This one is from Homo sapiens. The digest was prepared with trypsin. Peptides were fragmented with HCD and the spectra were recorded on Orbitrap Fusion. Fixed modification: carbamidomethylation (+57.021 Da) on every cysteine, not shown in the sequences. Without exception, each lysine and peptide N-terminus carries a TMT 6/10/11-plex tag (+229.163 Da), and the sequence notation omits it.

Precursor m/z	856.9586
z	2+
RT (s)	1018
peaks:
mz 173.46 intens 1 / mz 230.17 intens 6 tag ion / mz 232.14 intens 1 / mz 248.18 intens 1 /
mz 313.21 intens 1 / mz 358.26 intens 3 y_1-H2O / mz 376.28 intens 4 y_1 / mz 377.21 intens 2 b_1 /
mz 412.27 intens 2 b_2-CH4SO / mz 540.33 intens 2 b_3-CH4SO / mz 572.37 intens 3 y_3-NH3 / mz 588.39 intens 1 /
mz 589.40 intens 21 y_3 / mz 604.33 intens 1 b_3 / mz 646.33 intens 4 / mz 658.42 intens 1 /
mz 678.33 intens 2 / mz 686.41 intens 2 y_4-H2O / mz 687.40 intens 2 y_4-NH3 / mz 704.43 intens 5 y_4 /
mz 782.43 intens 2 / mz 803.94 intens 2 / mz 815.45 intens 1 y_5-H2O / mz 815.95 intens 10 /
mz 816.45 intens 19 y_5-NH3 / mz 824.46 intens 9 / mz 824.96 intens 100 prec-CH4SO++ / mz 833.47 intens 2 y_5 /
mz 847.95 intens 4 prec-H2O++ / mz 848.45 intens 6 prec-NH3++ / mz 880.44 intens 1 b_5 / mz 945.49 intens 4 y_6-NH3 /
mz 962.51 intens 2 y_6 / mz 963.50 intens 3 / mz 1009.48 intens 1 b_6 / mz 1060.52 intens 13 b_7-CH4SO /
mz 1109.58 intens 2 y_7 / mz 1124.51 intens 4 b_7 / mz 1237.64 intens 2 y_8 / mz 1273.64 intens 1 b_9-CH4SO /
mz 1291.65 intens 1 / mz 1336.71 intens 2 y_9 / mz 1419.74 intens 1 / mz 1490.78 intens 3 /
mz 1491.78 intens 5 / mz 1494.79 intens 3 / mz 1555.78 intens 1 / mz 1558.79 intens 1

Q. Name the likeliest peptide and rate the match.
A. M[Oxidation]VQFEEN[Deamidated]GRK, probability 0.99